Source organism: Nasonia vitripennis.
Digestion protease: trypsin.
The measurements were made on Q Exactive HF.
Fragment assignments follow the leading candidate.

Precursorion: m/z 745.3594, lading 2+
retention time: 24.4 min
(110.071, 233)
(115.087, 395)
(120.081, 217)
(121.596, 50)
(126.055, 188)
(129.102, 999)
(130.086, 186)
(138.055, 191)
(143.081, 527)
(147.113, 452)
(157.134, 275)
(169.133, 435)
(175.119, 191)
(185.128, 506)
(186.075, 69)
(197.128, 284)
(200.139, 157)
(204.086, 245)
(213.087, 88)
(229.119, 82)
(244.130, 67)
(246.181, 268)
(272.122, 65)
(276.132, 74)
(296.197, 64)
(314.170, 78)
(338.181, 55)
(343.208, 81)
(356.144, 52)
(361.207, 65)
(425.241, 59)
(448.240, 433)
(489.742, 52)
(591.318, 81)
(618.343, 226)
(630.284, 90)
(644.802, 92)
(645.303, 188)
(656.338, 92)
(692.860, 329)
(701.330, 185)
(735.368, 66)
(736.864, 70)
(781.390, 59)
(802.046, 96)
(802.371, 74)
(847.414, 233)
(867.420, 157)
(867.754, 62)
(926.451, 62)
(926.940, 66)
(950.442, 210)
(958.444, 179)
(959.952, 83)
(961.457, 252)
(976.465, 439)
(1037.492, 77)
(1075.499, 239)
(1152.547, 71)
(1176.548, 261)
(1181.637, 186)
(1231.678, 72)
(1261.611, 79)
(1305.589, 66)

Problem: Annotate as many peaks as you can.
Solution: 147.113 (y1 +K), 246.181 (y2 +V), 361.207 (y3 +D), 448.240 (y4 +S), 618.343 (y6 +AV), 847.414 (y8 +ND), 961.457 (y9 +N), 1075.499 (y10 +N), 1176.548 (y11 +T), 1305.589 (y12 +E), 185.128 (b2 +IA), 314.170 (b3 +E), 129.102 (y1-H2O), 130.086 (y1-NH3), 157.134 (a2)

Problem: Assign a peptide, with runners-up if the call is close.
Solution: IAETNNNDAVSDVK [0.99]

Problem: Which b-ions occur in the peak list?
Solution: b2 and b3.